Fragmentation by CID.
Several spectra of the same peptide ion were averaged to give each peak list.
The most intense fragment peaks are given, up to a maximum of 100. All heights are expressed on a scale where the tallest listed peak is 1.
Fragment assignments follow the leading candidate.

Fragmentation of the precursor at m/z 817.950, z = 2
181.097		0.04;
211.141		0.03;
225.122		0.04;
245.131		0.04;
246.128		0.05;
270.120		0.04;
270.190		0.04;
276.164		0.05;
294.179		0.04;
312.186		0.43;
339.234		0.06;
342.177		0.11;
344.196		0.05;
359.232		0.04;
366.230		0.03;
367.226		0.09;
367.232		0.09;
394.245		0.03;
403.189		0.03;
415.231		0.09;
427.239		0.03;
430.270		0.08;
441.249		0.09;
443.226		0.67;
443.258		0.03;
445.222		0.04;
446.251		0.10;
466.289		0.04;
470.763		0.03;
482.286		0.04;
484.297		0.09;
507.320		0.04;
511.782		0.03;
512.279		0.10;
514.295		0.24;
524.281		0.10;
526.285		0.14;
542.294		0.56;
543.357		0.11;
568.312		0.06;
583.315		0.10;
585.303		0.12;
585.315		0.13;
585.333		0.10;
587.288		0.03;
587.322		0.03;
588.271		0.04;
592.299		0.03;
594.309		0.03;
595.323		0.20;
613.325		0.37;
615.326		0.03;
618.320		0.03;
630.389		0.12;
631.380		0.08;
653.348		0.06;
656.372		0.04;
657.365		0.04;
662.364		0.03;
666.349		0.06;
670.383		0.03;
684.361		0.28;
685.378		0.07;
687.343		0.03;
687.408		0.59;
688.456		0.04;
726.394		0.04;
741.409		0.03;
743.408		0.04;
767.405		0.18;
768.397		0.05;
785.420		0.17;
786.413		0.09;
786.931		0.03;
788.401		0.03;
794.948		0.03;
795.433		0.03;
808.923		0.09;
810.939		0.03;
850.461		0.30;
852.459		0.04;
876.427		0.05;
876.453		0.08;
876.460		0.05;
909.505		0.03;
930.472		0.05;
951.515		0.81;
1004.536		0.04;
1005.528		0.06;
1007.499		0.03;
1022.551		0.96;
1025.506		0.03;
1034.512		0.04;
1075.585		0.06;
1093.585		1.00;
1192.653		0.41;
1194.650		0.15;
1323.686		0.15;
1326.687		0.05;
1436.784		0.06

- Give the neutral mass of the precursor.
  Taking the proton mass 1.00728 off the m/z and then multiplying by 2 gives 1633.885 Da.

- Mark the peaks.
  {"y3 +ALR": 359.232, "y4 +A": 430.270, "y5 +L": 543.357, "y6 +S": 630.389, "y7 +G": 687.408, "y8 +Y": 850.461, "y9 +T": 951.515, "y10 +A": 1022.551, "y10^2": 511.782, "y11 +A": 1093.585, "y12 +V": 1192.653, "y13 +M": 1323.686, "y13^2": 662.364, "y14 +L": 1436.784, "y15^2 +P": 767.405, "b3 +TPL": 312.186, "b4 +M": 443.226, "b5 +V": 542.294, "b6 +A": 613.325, "b7 +A": 684.361, "b8 +T": 785.420, "b10 +YG": 1005.528, "y2-H2O": 270.190, "y7-NH3": 670.383, "y10-H2O": 1004.536, "y11-H2O": 1075.585, "y13-H2O^2": 653.348, "b2-H2O": 181.097, "b3-H2O": 294.179, "b5-H2O": 524.281, "b6-H2O": 595.323, "b7-H2O": 666.349, "b9-H2O": 930.472, "a4": 415.231, "a5": 514.295, "a6": 585.333, "a7": 656.372, "p-H2O^2": 808.923, "internal PL": 211.141, "internal LM": 245.131, "internal PLM": 342.177, "internal LMV": 344.196, "internal PLMV": 441.249, "internal PLMVA": 512.279, "internal PLMVAA": 583.315, "a7 iso1": 657.365, "b8 iso1": 786.413}

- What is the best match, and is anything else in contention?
  TPLMVAATYGSLAALR 0.99

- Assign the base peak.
  m/z 1093.585, ion y11, the last 11 residues (AATYGSLAALR), charge 1+.

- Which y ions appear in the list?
  y3, y4, y5, y6, y7, y8, y9, y10, y11, y12, y13, y14 and y15.

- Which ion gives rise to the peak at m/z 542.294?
  The peak at m/z 542.294 comes from b5, that is, the first 5 residues (TPLMV), charge 1+.

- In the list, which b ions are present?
  b3, b4, b5, b6, b7, b8 and b10.